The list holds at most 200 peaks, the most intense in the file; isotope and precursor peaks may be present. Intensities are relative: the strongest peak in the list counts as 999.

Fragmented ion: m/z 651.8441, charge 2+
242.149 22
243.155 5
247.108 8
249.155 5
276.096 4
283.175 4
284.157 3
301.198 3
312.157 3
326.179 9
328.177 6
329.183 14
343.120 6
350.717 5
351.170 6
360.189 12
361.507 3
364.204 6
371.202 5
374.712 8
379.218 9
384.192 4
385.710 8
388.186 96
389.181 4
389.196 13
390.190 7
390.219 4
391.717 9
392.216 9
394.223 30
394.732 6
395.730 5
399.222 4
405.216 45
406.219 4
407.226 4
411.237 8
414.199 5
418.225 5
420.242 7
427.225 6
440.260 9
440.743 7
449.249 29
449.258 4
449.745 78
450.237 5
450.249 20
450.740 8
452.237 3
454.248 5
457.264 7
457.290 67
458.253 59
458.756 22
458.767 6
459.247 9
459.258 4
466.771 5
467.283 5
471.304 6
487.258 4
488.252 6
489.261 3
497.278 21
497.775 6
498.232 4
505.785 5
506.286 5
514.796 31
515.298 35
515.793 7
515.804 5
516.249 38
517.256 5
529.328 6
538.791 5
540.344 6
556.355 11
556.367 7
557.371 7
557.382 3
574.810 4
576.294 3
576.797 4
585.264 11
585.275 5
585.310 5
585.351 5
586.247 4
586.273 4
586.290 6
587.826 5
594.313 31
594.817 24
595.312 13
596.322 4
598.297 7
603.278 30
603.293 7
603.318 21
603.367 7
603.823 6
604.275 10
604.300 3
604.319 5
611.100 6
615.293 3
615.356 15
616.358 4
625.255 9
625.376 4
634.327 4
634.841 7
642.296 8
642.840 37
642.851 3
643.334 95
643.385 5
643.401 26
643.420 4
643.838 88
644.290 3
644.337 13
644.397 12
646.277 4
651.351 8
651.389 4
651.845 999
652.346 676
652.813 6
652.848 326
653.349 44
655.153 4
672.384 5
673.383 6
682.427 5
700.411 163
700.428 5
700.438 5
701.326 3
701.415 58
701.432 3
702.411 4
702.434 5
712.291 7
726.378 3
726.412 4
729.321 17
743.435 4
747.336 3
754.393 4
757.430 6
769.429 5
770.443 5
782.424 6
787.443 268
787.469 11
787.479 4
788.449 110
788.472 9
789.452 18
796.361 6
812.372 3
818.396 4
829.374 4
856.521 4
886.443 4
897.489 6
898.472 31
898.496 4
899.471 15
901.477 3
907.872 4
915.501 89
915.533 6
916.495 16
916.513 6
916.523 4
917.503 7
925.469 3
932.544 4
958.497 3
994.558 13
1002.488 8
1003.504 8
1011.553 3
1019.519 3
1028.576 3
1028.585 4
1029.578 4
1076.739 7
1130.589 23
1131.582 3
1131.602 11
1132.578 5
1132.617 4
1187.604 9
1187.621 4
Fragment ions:
m/z 457.290: y4
m/z 556.355: y5 +V
m/z 643.385: y6 +S
m/z 700.411: y7 +G
m/z 787.443: y8 +S
m/z 394.223: y8^2
m/z 915.501: y9 +Q
m/z 458.253: y9^2
m/z 1028.585: y10 +L
m/z 514.796: y10^2
m/z 388.186: b3 +[-17.0265]-QYL
m/z 516.249: b4 +Q
m/z 603.278: b5 +S
m/z 747.336: b7 +GS
m/z 1002.488: b9 +VR
m/z 1130.589: b10 +K
m/z 1187.604: b11 +G
m/z 594.313: b11^2
m/z 283.175: y3-H2O
m/z 284.157: y3-NH3
m/z 440.260: y4-NH3
m/z 625.376: y6-H2O
m/z 769.429: y8-H2O
m/z 385.710: y8-NH3^2
m/z 897.489: y9-H2O
m/z 898.472: y9-NH3
m/z 449.249: y9-H2O^2
m/z 449.745: y9-NH3^2
m/z 1011.553: y10-NH3
m/z 505.785: y10-H2O^2
m/z 498.232: b4-H2O
m/z 585.264: b5-H2O
m/z 586.247: b5-NH3
m/z 642.296: b6-H2O
m/z 729.321: b7-H2O
m/z 829.374: b8-NH3
m/z 585.310: b11-H2O^2
m/z 247.108: a2
m/z 360.189: a3
m/z 488.252: a4
m/z 642.840: prec-H2O^2
m/z 643.334: prec-NH3^2
m/z 651.845: prec^2
m/z 242.149: internal LQ
m/z 329.183: internal LQS
m/z 405.216: internal YLQ
m/z 471.304: internal SVRK
m/z 243.155: internal LQ 13C
m/z 406.219: internal YLQ 13C
m/z 450.249: y9-NH3^2 13C
m/z 458.756: y9^2 13C
m/z 459.258: y9^2 13C2
m/z 506.286: y10-H2O^2 13C
m/z 515.298: y10^2 13C
m/z 515.804: y10^2 13C2
m/z 517.256: b4 13C
m/z 594.817: b11^2 13C
m/z 652.346: prec^2 13C
m/z 652.848: prec^2 13C2
m/z 653.349: prec^2 13C3
m/z 788.449: y8 13C
m/z 789.452: y8 13C2
m/z 898.496: y9-H2O 13C
m/z 899.471: y9-NH3 13C
m/z 1131.602: b10 13C
Top candidate: [-17.0265]-QYLQSGSVRKGP, 0.99
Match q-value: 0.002
Protein: Collagen alpha-2(I) chain (Col1a2, Q01149)
Residues: 23-34
Species: Mus musculus
Observed mass: 1301.674 Da

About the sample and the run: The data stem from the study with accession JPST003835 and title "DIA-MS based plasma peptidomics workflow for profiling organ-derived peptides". Sampled organism(s): Mus musculus. The sample: material: plasma; extract: endogenous peptide extract. The peptides were analyzed without enzymatic digestion. The data come from timsTOF HT.